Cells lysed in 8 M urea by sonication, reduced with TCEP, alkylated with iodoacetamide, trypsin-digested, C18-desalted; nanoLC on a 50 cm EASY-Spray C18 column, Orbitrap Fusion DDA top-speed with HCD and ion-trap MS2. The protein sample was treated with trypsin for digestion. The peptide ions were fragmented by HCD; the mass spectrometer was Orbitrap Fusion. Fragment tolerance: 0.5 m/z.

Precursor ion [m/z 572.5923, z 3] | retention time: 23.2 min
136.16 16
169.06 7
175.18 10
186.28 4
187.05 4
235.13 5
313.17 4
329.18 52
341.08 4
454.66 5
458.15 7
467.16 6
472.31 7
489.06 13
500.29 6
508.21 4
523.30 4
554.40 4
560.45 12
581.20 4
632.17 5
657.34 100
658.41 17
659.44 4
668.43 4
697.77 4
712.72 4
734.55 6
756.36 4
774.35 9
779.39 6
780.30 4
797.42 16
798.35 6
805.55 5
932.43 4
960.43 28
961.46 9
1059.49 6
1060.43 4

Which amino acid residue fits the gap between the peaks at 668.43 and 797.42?
It works out to 128.99, which fits glutamate (E) (residue mass 129.04).

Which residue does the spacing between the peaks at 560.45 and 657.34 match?
Here the gap is 96.89, a match for proline (P) with its residue mass of 97.05.

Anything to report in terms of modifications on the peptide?
No, there is none to report.

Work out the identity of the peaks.
y1 +R 175.18
y5 560.45
y6 +P 657.34
y6++ 329.18
b2 +AD 187.05
b5 +EHQ 581.20
b6 +S 668.43
b7 +E 797.42
b8 +Y 960.43
b9 +V 1059.49
b2-H2O 169.06
b7-H2O 779.39
imm Y 136.16
y6 isotope 658.41
b7 isotope 798.35
b8 isotope 961.46
b9 isotope 1060.43

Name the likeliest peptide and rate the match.
#1 ADEHQSEYVPANAER (near certain)

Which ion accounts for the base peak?
At m/z 657.34: y6, corresponding to the last 6 residues (PANAER), charge 1+.